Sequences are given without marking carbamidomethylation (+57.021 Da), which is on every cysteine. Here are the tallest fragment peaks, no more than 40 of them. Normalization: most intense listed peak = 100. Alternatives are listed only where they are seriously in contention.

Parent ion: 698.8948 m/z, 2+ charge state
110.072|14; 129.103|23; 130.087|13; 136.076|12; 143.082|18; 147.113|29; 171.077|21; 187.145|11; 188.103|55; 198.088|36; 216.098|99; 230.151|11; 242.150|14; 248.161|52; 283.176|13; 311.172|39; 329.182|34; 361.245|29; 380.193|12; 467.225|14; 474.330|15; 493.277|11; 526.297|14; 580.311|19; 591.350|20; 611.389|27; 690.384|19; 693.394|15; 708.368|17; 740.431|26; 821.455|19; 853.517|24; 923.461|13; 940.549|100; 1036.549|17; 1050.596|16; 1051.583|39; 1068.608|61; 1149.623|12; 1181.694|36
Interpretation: NTLQSLEHIITK
Confidence in the match: confident, 99%
Elemental formula: C61H105N17O20
Precursor error: +2.1 ppm
Bond coverage: 10 of 11
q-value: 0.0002
Order not fixed by the main ion series: N1-T2
Peaks accounted for: 147.113 y1 | 248.161 y2 | 361.245 y3 | 474.330 y4 | 611.389 y5 | 740.431 y6 | 853.517 y7 | 940.549 y8 | 1068.608 y9 | 1181.694 y10 | 591.350 y10++ | 216.098 b2 | 329.182 b3 | 923.461 b8 | 1036.549 b9 | 1149.623 b10 | 129.103 y1-H2O | 130.087 y1-NH3 | 230.151 y2-H2O | 1050.596 y9-H2O | 1051.583 y9-NH3 | 526.297 y9-NH3++ | 198.088 b2-H2O | 311.172 b3-H2O | 188.103 a2 | 690.384 precursor-NH3++ | 242.150 LQ internal | 380.193 LEH internal | 467.225 SLEH internal | 493.277 LEHI internal | 110.072 Imm-H

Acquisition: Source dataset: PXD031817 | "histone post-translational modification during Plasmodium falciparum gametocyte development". Material from Plasmodium falciparum 3D7 was analysed. Sample details: strain: 3D7; material: gametocytes; extract: acid-extracted histones, in-gel digest. The proteins underwent trypsin digestion. The instrument in this experiment was Q Exactive Plus.